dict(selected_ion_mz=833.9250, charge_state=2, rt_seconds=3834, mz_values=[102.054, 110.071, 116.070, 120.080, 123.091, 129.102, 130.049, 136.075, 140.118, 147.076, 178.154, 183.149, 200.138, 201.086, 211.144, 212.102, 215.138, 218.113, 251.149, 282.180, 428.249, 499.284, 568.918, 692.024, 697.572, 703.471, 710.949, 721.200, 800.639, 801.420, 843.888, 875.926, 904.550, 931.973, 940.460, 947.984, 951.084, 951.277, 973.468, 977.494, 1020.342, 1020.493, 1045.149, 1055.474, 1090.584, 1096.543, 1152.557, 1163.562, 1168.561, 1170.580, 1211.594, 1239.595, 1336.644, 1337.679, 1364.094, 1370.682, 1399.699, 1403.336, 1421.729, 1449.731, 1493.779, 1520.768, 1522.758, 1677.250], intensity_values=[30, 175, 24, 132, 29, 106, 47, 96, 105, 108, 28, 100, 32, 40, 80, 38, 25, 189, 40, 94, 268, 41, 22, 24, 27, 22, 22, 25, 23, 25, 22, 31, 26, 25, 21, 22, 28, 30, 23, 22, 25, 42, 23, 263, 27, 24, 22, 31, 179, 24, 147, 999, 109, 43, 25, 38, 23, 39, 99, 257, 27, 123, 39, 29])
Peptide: SFSFRVESDIAPIAQ [high]
Modified residues: none
Molecular formula: C75H115N19O24
Monoisotopic mass: 1665.8362 Da
Share of listed intensity explained: 67%
Protein match: Pregnancy zone protein (LOC506828, F1MJK3)
Location: 521-535
Species: Bos taurus
Order not shown by the fragments: S1-D9
Assignments: E immonium at 102.054, F immonium at 120.080, y_1-NH3 at 130.049, y_1 at 147.076, internal PI-CO at 183.149, y_2-NH3 at 201.086, internal PI at 211.144, y_2 at 218.113, internal IAP at 282.180, y_4 at 428.249, y_5 at 499.284, b_9 at 1055.474, b_10 at 1168.561, a_11 at 1211.594, b_11 at 1239.595, b_12 at 1336.644, a_13 at 1421.729, b_13 at 1449.731, b_14 at 1520.768

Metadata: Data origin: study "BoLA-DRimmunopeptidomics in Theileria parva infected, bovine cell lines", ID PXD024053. This sample is of Bos taurus origin. The samples were not digested with a protease.